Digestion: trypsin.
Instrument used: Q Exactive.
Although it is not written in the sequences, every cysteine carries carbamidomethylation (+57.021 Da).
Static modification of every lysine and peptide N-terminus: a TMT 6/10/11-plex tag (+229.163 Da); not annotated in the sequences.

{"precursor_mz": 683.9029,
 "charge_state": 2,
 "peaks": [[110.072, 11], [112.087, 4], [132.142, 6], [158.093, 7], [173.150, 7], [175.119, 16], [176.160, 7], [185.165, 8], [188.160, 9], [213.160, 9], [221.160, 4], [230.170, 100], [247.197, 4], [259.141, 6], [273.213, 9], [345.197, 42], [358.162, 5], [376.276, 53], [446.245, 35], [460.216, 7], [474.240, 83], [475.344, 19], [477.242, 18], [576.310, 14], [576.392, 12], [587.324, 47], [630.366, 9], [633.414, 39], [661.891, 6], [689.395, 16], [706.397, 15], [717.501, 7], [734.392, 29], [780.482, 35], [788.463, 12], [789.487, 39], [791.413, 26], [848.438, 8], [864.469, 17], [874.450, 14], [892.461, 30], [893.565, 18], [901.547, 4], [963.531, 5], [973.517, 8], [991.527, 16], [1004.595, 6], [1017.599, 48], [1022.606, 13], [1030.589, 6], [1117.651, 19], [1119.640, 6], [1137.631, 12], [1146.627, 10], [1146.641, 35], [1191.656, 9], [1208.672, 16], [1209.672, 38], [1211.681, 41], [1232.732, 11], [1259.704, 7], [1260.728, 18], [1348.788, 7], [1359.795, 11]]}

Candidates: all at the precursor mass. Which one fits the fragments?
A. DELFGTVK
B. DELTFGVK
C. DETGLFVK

It is A, DELFGTVK. In terms of matched b and y ions, the counts are 14 for A, 10 for B and 8 for C.

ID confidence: 0.99
Fragment matches: 230.170 [tag ion]; 345.197 [b1+]; 376.276 [y1+]; 446.245 [a2+]; 474.240 [b2+]; 475.344 [y2+]; 576.392 [y3+]; 587.324 [b3+]; 633.414 [y4+]; 706.397 [a4+]; 734.392 [b4+]; 780.482 [y5+]; 791.413 [b5+]; 864.469 [a6+]; 874.450 [b6-H2O+]; 892.461 [b6+]; 893.565 [y6+]; 963.531 [a7+]; 973.517 [b7-H2O+]; 991.527 [b7+]; 1004.595 [y7-H2O+]; 1022.606 [y7+]